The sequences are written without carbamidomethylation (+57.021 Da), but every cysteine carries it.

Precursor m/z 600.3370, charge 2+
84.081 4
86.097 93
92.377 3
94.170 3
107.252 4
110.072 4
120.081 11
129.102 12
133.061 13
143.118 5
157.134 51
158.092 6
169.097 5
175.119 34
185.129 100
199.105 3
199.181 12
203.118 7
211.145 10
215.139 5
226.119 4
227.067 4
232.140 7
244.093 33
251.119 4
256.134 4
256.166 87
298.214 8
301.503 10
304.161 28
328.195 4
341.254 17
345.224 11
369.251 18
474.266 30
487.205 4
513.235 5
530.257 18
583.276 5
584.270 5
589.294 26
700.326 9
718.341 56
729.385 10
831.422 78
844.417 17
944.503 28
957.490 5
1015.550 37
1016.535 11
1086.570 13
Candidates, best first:
1. IAALIEDELGR (prob. 99%)
Mods: none; Calculated monoisotopic mass: 1198.6558 Da; Mass error: +3.1 ppm; Matched intensity: 73%; Cleavages seen: 10 of 10; Residues whose order the peaks leave open: none
Peak annotations:
| m/z | ion |
|---|---|
| 175.119 | y1 |
| 232.140 | y2 |
| 345.224 | y3 |
| 474.266 | y4 |
| 589.294 | y5 |
| 718.341 | y6 |
| 831.422 | y7 |
| 944.503 | y8 |
| 1015.550 | y9 |
| 1086.570 | y10 |
| 185.129 | b2 |
| 256.166 | b3 |
| 369.251 | b4 |
| 158.092 | y1-NH3 |
| 328.195 | y3-NH3 |
| 700.326 | y6-H2O |
| 157.134 | a2 |
| 341.254 | a4 |
| 298.214 | internal ALI |
| 487.205 | internal IEDE |
| 86.097 | imm L/I |

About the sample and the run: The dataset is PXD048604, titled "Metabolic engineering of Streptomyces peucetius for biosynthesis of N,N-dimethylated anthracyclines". Biological source: Streptomyces peucetius subsp. caesius. enzyme=trypsin. These are HCD spectra acquired on Q Exactive HF.